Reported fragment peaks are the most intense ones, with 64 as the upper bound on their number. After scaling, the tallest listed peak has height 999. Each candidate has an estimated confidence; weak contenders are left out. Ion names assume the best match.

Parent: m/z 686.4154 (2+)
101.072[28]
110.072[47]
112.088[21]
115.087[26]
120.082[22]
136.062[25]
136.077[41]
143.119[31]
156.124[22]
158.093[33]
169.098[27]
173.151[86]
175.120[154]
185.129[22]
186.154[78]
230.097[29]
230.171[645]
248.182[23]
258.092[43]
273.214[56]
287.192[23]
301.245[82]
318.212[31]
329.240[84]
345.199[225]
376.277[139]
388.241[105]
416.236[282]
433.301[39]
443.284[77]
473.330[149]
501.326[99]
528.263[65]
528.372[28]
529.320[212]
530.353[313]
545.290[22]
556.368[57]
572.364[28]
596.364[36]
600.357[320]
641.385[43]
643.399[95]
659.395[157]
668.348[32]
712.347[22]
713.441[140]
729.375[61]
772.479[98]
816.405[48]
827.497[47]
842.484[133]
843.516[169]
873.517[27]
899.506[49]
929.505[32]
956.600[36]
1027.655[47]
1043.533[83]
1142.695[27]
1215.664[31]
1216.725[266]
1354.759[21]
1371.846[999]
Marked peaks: y(1) +K(+229.16) = 376.277; y(2) +P = 473.330; y(3) +G = 530.353; y(4) +E = 659.395; y(5) +I = 772.479; y(6) +A = 843.516; y(7) +I = 956.600; b(1) +(+229.16)-D = 345.199; b(2) +A = 416.236; b(3) +I = 529.320; b(4) +A = 600.357; b(5) +I = 713.441; b(6) +E = 842.484; b(7) +G = 899.506; y(4)-H2O = 641.385; a(2) = 388.241; a(3) = 501.326; a(4) = 572.364; int AI = 185.129; intact tag = 230.171
Leading candidate: (+229.16)-DAIAIEGPK(+229.16)
Confidence: high
Modifications: a TMT 6/10/11-plex tag on the N-terminus and a TMT 6/10/11-plex tag on K9; Calculated mass: 1370.8175 Da; Share of listed intensity explained: 51%; Bonds covered: 8 of 8; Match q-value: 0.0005; From protein: Lipoprotein (H16_A0813, Q0KDG1); Protein positions: 210-218; Taxon: Cupriavidus necator; Measured neutral mass: 1370.816 Da; Order not shown by the fragments: none

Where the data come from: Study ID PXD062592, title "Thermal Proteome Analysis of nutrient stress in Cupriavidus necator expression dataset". This sample is of Cupriavidus necator H16 origin. Proteins were cut into peptides with trypsin. The data come from Q Exactive. The peak lists were processed by MaxQuant, which moves fragments of known charge to their 1+ m/z.